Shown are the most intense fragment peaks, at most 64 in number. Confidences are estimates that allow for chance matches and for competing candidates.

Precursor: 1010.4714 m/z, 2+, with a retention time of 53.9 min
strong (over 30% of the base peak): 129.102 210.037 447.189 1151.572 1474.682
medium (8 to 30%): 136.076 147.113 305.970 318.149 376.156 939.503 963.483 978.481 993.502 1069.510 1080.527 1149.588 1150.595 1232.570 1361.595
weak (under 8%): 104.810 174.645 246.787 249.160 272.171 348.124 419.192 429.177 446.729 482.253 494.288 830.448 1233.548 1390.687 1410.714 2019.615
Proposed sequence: VEM[+15.9949]AVLEYC[+57.0215]GDKDAYLK (confident)
Modified residues: oxidation on M3 and carbamidomethylation on C9
Elemental formula: C88H138N20O30S2
Explained intensity: 42%
Bond coverage: 8 of 16
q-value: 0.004
Species: Clostridioides difficile
Observed mass: 2018.928 Da
Order not fixed by the main ion series: V1-M3, C9-D13, A14-L16
Peak labels:
  447.189 b4
  129.102 y1-H2O
  1474.682 y12
  1361.595 y11
  136.076 Y immonium
  1069.510 y9
  376.156 b3
  1232.570 y10
  318.149 internal M[+15.9949]AV
  147.113 y1
  446.729 y8-NH3 2+
  429.177 b4-H2O
  419.192 a4
  494.288 y4
  348.124 internal EM[+15.9949]A

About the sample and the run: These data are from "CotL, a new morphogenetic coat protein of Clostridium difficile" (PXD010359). This sample is of Clostridioides difficile 630 origin. Experimental condition: strain: 630; material: spores; extract: total spore proteins, urea 8 M. Protein cleavage by trypsin. The mass spectrometer used was Q Exactive HF, with HCD as the fragmentation method.